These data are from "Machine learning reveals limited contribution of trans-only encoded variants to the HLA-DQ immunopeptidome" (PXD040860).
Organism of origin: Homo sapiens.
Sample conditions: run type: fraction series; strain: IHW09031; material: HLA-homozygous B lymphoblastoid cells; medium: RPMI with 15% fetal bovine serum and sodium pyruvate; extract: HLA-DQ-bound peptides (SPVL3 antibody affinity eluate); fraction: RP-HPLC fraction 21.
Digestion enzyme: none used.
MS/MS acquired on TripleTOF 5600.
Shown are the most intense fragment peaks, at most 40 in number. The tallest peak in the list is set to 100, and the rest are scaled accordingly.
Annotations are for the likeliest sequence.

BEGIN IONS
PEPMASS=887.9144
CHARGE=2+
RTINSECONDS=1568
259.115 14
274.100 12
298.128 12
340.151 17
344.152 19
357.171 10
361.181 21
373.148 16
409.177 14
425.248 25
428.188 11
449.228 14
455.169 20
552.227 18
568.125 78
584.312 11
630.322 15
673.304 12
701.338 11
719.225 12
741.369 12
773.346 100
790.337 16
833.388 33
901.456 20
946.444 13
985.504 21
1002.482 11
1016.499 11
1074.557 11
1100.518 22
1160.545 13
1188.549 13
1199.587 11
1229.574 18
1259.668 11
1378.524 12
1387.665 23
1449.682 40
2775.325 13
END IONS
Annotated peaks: y3 +REG (361.181); y7 (773.346); y9 +VI (985.504); y10 +D (1100.518); y11 +E (1229.574); y13 +GY (1449.682); b7 (790.337); b9 +VI (1002.482); y3-NH3 (344.152); int DVIP (425.248)
Match: DPLGYEDVIPEADREG (0.90)
Formula: C76H115N19O30
Precursor mass error: +4.8 ppm
Share of listed intensity explained: 37%
Bonds covered: 6 of 15
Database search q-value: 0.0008
Source protein: Integrin alpha-M (ITGAM, P11215)
Location: 264-279
Taxon: Homo sapiens
Precursor neutral mass: 1773.814 Da
Residues the ladder does not order: D1-L3, G4-Y5, V8-I9, P10-D13, R14-G16